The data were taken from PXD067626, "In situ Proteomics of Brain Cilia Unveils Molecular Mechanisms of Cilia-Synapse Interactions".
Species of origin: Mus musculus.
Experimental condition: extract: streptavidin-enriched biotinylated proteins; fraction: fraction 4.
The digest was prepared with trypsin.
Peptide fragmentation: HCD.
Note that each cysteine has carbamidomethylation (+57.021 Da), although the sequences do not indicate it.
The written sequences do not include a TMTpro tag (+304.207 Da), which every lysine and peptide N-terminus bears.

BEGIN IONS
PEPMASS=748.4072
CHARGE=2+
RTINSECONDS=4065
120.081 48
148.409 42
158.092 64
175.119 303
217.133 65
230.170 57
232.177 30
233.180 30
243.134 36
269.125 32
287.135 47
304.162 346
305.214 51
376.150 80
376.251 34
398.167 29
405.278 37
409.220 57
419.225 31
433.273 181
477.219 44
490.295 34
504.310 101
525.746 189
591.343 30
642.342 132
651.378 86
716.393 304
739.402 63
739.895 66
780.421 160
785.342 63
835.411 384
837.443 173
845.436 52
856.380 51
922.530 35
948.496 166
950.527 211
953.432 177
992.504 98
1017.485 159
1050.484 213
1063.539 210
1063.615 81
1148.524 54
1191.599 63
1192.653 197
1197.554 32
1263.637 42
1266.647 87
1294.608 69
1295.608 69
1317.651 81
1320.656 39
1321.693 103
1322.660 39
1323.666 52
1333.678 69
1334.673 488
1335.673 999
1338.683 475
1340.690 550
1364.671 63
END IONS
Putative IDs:
#1 QAFEGLLEER	0.99
Modified residues: only the fixed ones
Calculated monoisotopic mass: 1494.8003 Da
Error: -0.3 ppm
Backbone bonds with an ion: 9 of 9
Observed mass: 1494.800 Da
Ion assignments: imm. F at 120.081, y_1-NH3+ at 158.092, y_1+ at 175.119, y_2-NH3+ at 287.135, y_2+ at 304.162, tag ion at 305.214, a_1+ at 405.278, b_1+ at 433.273, b_2+ at 504.310, y_5-NH3+ at 642.342, b_3+ at 651.378, y_6+ at 716.393, precursor-H2O++ at 739.402, precursor-NH3++ at 739.895, b_4+ at 780.421, b_5+ at 837.443, y_7+ at 845.436, a_6+ at 922.530, b_6+ at 950.527, y_8+ at 992.504, y_9+ at 1063.539, b_7+ at 1063.615, b_8+ at 1192.653, b_9+ at 1321.693
Likely co-fragmented peptide: ANTEDLPFPPASSSDSFR (3+, m/z 748.04): y_3+ at 409.220, b_2+ at 490.295, b_3+ at 591.343, y_7+ at 785.342, b_5+ at 835.411, y_8+ at 856.380, b_6+ at 948.496, y_9+ at 953.432, y_10+ at 1050.484, y_11+ at 1197.554, y_12+ at 1294.608